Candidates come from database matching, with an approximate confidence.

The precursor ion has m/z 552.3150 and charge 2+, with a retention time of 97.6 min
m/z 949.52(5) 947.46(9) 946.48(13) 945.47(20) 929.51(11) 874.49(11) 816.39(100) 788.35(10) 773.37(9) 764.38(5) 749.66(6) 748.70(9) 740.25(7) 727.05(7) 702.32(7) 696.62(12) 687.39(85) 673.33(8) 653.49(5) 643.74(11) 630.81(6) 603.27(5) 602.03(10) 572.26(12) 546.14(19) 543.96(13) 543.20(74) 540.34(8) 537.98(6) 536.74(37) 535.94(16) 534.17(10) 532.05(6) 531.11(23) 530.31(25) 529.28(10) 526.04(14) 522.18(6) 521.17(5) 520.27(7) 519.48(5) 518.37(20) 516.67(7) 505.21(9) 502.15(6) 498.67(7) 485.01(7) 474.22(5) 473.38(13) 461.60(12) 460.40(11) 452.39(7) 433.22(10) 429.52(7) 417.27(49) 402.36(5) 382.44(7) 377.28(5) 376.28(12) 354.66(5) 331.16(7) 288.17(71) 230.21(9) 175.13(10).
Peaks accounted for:
y1	175.13
y2	288.17
y3	417.27
y6	702.32
y7	773.37
b1	331.16
b2	402.36
b3	473.38
b4	572.26
b5	687.39
b6	816.39
b7	929.51
precursor-H2O^2	543.20
b3+i	474.22
Putative IDs:
1. (+229.16)-TAAVDELR	near certain
Molecular formula: C44[13C]4H83N12[15N]O16 | Calculated mass: 1102.6185 Da | Precursor error: -2.8 ppm | Matched intensity: 47% | Bonds covered: 7 of 7 | Protein: Peroxisomal trans-2-enoyl-CoA reductase (Pecr, Q9WVK3) | Residues: 56-63 | Organism: Rattus norvegicus | Precursor neutral mass: 1102.615 Da | Cleavage: one end was not made by the enzyme | Residues whose order the peaks leave open: none

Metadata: The origin of the sample is Rattus norvegicus. Conditions of this sample: strain: Han Wistar (RjHan:WI); time: 12 weeks on diet; diet: CDAA and CSAA animals mixed in one TMT plex. Protease: trypsin. Instrument and fragmentation method: Orbitrap Fusion Lumos, CID. Expect fragment mass errors of up to 0.5 m/z.